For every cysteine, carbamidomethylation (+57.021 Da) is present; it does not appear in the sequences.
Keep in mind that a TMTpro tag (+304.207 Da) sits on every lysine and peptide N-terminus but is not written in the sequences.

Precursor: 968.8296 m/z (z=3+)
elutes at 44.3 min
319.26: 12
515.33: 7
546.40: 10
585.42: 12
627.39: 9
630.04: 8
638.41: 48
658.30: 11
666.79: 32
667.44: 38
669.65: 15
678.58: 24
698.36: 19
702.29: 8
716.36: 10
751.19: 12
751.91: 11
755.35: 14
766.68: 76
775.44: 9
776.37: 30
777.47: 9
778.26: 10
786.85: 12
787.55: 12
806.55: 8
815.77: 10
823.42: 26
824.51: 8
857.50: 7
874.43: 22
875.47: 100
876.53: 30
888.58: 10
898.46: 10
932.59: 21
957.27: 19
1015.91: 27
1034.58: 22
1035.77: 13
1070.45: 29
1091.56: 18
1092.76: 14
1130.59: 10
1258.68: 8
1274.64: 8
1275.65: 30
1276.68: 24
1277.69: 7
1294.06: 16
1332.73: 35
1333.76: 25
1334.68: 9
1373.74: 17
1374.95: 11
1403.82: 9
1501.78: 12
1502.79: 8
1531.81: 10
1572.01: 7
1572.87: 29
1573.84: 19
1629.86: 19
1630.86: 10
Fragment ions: 319.26 y3; 515.33 y5; 823.42 y9; 1034.58 y11; 1091.56 y12; 546.40 y12(2+); 1275.65 y14; 638.41 y14(2+); 1332.73 y15; 666.79 y15(2+); 1403.82 y16; 702.29 y16(2+); 1531.81 y18; 766.68 y18(2+); 1015.91 y24(2+); 776.37 b5; 875.47 b6; 932.59 b7; 1130.59 b9; 1274.64 b11; 1373.74 b12; 1501.78 b14; 1572.87 b15; 786.85 b15(2+); 1629.86 b16; 1258.68 y14-NH3; 857.50 b6-H2O; 898.46 b18-H2O(2+); 815.77 b16(2+) or y19(2+); 777.47 b5 M+1; 824.51 y9 M+1; 876.53 b6 M+1; 1035.77 y11 M+1; 1092.76 y12 M+1; 1276.68 y14 M+1; 1333.76 y15 M+1; 1502.79 b14 M+1; 1573.84 b15 M+1
Best hit: GEN[Deamidated]GIVGPTGSVGAAGPSGPNGPPGPVGSR, 90%
Formula: C117[13C]7H199N35[15N]2O43
Calculated monoisotopic mass: 2903.4698 Da
Taxon: Mus musculus
Observed mass: 2903.467 Da
Order not fixed by the main ion series: G1-I5, P8-T9, G10-S11, G13-A14, P17-S18, P20-N21, G22-G25, P26-V27, G28-R30

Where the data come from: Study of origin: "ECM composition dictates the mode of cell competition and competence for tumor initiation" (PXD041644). Organism of origin: Mus musculus. Recorded for this sample: material: dermis. Cleaved with trypsin. Instrument = Orbitrap Fusion Lumos; fragmentation = CID. MS2 resolution: low (0.5 m/z tolerance).